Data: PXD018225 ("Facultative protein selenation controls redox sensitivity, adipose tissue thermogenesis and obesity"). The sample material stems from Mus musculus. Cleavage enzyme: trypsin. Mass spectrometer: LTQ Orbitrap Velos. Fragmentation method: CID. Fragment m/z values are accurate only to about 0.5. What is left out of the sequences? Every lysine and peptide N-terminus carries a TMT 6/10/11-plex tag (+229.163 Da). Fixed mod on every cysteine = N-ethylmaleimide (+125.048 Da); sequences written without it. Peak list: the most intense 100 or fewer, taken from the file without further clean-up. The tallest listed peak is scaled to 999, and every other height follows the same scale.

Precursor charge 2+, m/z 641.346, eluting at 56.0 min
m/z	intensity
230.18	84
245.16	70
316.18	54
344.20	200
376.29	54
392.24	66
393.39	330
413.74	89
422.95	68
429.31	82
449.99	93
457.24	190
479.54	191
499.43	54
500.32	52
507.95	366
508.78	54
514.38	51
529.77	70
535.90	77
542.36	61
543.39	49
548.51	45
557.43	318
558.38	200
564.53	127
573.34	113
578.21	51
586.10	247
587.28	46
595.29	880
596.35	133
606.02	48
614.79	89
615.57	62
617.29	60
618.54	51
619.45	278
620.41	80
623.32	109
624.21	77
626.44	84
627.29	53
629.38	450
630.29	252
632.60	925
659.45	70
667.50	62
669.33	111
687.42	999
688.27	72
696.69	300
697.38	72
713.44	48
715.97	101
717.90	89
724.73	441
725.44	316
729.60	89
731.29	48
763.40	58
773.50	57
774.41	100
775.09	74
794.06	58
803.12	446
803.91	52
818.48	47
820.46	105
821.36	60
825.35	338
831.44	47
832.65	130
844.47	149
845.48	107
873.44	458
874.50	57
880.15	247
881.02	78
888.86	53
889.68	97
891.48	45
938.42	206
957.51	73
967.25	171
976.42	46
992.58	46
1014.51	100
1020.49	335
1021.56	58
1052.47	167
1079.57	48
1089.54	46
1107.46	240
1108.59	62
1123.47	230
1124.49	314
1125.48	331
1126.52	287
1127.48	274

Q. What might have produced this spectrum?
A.
- NLTEWFSR, probability 99%

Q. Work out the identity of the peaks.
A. 245.16 [y2-NH3]; 316.18 [a1]; 344.20 [b1]; 392.24 [y3-NH3]; 429.31 [a2]; 457.24 [b2]; 578.21 [y4-NH3]; 595.29 [y4]; 596.35 [y4+i]; 632.60 [p-H2O²⁺]; 669.33 [b4-H2O]; 687.42 [b4]; 688.27 [b4+i]; 825.35 [y6]; 873.44 [b5]; 874.50 [b5+i]; 938.42 [y7]; 1020.49 [b6]; 1021.56 [b6+i]; 1079.57 [a7]; 1089.54 [b7-H2O]; 1107.46 [b7]; 1108.59 [b7+i]

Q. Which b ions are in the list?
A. b1, b2, b4, b5, b6 and b7.